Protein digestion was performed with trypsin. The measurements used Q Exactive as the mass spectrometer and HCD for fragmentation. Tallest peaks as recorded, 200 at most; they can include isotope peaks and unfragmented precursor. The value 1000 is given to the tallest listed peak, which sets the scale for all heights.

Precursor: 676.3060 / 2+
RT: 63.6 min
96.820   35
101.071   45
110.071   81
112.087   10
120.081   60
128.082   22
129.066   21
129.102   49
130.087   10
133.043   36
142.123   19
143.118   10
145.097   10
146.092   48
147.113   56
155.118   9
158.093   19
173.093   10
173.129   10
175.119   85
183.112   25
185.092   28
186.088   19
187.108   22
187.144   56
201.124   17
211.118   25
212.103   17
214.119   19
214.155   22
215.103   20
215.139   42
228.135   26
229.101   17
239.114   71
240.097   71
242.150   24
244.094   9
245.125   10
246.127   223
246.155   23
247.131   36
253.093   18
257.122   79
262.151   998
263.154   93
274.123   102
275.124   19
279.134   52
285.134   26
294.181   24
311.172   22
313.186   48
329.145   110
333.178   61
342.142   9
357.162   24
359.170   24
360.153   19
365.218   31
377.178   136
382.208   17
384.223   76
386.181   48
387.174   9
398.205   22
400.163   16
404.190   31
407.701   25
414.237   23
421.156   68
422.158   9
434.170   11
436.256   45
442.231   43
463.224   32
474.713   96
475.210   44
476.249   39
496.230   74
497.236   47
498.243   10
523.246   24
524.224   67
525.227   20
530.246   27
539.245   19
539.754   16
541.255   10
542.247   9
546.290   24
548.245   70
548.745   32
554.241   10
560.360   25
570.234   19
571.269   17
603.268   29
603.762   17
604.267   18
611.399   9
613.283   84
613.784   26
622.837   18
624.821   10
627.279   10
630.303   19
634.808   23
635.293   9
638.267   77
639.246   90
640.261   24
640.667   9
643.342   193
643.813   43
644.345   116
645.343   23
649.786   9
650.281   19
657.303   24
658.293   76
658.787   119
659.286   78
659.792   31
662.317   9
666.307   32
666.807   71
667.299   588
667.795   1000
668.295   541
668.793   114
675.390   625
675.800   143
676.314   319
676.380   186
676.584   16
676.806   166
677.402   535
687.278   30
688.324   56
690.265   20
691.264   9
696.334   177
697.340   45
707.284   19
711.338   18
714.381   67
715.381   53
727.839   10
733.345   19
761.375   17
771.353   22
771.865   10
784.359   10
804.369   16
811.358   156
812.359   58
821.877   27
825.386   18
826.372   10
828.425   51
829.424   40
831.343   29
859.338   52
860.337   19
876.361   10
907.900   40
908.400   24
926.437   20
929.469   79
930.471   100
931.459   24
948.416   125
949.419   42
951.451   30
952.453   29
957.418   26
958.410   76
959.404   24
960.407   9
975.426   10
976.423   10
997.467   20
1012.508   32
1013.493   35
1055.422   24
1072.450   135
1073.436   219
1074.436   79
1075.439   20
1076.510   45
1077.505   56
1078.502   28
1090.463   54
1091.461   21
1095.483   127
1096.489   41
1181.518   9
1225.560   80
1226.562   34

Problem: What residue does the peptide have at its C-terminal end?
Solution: The residue is arginine (R).

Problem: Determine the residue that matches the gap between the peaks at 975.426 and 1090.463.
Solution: That is a gap of 115.037, so it matches asparagine (N) with deamidation (residue mass 115.027).

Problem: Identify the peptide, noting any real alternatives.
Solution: QQFHDGYVN[+0.9840]SR
Estimated confidence: 99%

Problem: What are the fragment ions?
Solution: 101.071 a1 | 110.071 imm H | 112.087 imm R-NH3 | 120.081 imm F | 158.093 y1-NH3 | 175.119 y1 | 187.108 VN[+0.9840]-CO internal | 215.103 VN[+0.9840] internal | 239.114 b2-H2O | 240.097 b2-NH3 | 245.125 y2-NH3 | 253.093 HD internal | 257.122 b2 | 262.151 y2 | 263.154 y2 13C | 285.134 FH internal | 359.170 y3-H2O | 360.153 y3-NH3 | 377.178 y3 | 386.181 b3-H2O | 400.163 FHD internal | 404.190 b3 | 474.713 y8²⁺ | 475.210 y8²⁺ 13C | 476.249 y4 | 523.246 b4-H2O | 524.224 b4-NH3 | 525.227 b4-NH3 13C | 539.245 y9-H2O²⁺ | 541.255 b4 | 548.245 y9²⁺ | 548.745 y9²⁺ 13C | 603.268 y10-H2O²⁺ | 603.762 y10-NH3²⁺ | 604.267 y10-NH3²⁺ 13C | 638.267 b5-H2O | 639.246 b5-NH3 | 667.299 prec-H2O²⁺ | 667.795 prec-NH3²⁺ | 668.295 prec-NH3²⁺ 13C | 668.793 prec-NH3²⁺ 13C2 | 696.334 y6 | 697.340 y6 13C | 811.358 y7 | 812.359 y7 13C | 859.338 b7-NH3 | 860.337 b7-NH3 13C | 876.361 b7 | 948.416 y8 | 949.419 y8 13C | 957.418 b8-H2O | 958.410 b8-NH3 | 975.426 b8 | 976.423 b8 13C | 1072.450 b9-H2O | 1073.436 b9-NH3 | 1074.436 b9-NH3 13C | 1075.439 b9-NH3 13C2 | 1090.463 b9 | 1091.461 b9 13C | 1095.483 y9 | 1096.489 y9 13C

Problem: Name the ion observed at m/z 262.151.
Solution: It is y2 at m/z 262.151: the last 2 residues (SR), charge 1+.

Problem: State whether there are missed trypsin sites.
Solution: Missed sites: 0.

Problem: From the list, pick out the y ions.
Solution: y1, y2, y3, y4, y6, y7, y8 and y9.